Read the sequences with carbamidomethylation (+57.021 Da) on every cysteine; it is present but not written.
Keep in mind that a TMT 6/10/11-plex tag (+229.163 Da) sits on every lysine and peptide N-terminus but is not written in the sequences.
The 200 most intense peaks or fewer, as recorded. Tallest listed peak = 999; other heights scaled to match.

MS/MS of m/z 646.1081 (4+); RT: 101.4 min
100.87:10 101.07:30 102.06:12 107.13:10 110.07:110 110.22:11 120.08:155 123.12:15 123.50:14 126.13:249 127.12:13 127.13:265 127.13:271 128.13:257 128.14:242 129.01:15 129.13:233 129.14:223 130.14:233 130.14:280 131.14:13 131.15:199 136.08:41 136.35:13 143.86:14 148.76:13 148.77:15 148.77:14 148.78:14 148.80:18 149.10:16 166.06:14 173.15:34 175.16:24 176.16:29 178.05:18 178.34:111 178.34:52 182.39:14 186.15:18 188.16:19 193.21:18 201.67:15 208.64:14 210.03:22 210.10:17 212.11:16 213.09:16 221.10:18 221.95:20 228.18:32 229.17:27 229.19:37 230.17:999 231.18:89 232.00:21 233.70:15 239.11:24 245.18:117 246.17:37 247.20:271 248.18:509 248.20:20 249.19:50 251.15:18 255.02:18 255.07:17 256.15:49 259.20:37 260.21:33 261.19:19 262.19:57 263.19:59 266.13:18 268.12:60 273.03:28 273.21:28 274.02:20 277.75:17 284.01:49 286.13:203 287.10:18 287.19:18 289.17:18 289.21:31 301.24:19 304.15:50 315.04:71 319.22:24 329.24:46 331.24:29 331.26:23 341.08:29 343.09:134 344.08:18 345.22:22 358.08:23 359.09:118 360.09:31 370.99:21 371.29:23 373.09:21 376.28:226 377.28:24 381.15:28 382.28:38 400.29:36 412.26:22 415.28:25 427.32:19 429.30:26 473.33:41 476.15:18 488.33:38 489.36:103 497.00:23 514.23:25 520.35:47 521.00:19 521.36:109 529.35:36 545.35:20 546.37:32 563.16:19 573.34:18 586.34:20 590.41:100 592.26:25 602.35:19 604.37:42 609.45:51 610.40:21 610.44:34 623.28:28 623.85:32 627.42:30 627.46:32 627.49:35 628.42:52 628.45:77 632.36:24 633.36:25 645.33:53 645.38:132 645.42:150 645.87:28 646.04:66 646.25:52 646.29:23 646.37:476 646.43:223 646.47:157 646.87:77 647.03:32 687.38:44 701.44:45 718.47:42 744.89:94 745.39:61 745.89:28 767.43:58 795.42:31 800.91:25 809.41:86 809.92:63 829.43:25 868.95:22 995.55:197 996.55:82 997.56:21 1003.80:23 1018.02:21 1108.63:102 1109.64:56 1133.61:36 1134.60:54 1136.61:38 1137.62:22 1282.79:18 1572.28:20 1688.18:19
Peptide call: VFQYIDLHQDEFVQTLK, 99%
Elemental formula: C115[13C]8H187N25[15N]2O33 | Theoretical neutral mass: 2580.3994 Da | Mass error: +1.5 ppm | Matched intensity: 48% | Cleavages seen: 12 of 16 | Protein: Beta-Ala-His dipeptidase (CNDP1, Q96KN2) | Location: 38-54 | Species: Homo sapiens | Neutral mass: 2580.403 Da | Order not shown by the fragments: F2-Q3, I5-D6, H8-Q9, F12-V13
Matched peaks: 376.28 = y1, 489.36 = y2, 245.18 = y2++, 590.41 = y3, 718.47 = y4, 329.24 = b1, 604.37 = b3, 767.43 = b4, 995.55 = b6, 1108.63 = b7, 687.38 = b9++, 744.89 = b10++, 809.41 = b11++, 287.19 = y3-NH3++, 701.44 = y4-NH3, 800.91 = b11-NH3++, 301.24 = a1, 381.15 = HQD internal, 101.07 = imm Q, 102.06 = imm E, 110.07 = imm H, 120.08 = imm F, 136.08 = imm Y, 230.17 = intact tag, 126.13 = reporter ion, 127.12 = reporter ion, 127.13 = reporter ion, 127.13 = reporter ion, 128.13 = reporter ion, 128.14 = reporter ion, 129.13 = reporter ion, 129.14 = reporter ion, 130.14 = reporter ion, 130.14 = reporter ion, 131.14 = reporter ion, 131.15 = reporter ion, 231.18 = intact tag M+1, 377.28 = y1 M+1, 745.39 = b10++ M+1, 745.89 = b10++ M+2, 809.92 = b11++ M+1, 996.55 = b6 M+1, 997.56 = b6 M+2, 1109.64 = b7 M+1

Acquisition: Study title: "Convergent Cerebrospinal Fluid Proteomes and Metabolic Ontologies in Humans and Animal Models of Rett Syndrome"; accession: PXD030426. The study's record names Homo sapiens and Rattus norvegicus. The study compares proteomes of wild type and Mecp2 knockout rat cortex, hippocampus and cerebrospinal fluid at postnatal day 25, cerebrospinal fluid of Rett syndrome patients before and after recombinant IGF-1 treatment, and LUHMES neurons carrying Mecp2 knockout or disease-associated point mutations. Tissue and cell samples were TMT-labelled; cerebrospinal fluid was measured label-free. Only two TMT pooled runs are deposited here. The digestion used trypsin. How were the spectra acquired? On Orbitrap Fusion Lumos, using HCD.